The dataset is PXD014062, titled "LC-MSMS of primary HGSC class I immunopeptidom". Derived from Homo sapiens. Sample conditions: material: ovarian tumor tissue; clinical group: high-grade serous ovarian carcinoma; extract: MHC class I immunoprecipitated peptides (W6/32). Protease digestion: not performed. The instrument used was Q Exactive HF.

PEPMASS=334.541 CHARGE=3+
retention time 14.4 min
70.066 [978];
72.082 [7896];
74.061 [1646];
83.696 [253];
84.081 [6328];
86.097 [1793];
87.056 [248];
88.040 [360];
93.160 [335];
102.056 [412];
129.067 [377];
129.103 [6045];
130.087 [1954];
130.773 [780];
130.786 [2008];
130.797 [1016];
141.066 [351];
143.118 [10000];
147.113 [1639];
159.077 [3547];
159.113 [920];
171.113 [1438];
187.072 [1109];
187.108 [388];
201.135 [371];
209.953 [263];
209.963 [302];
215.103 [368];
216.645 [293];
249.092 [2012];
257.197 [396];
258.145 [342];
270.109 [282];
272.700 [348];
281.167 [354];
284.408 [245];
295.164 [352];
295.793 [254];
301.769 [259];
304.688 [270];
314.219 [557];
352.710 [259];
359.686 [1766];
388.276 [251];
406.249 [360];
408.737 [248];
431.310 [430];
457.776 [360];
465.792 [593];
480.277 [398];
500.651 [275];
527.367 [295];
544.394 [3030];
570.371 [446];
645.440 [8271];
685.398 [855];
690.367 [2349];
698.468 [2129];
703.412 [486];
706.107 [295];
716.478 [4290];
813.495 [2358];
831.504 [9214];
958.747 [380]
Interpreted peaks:
mz,ion
147.113,y1
74.061,y1++
431.310,y3
544.394,y4
272.700,y4++
645.440,y5
716.478,y6
831.504,y7
465.792,y8++
171.113,b2
129.103,y1-H2O
130.087,y1-NH3
257.197,y2-H2O
527.367,y4-NH3
314.219,y5-H2O++
698.468,y6-H2O
813.495,y7-H2O
143.118,a2
258.145,a3
159.077,DA-CO internal
187.072,DA internal
187.108,VD-CO internal
215.103,VD internal
72.082,V immonium
84.081,K-NH3 immonium
86.097,L/I immonium
88.040,D immonium
Suggested sequence: AVDATLRKK - 99%
Modifications: none | Monoisotopic mass: 1000.6029 Da | Explained intensity: 78% | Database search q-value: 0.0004 | From protein: Protein AAR2 homolog (AAR2, Q9Y312) | Residues: 339-347 | Taxon: Homo sapiens | Precursor neutral mass: 1000.601 Da | Stretches of unproven order: R7-K8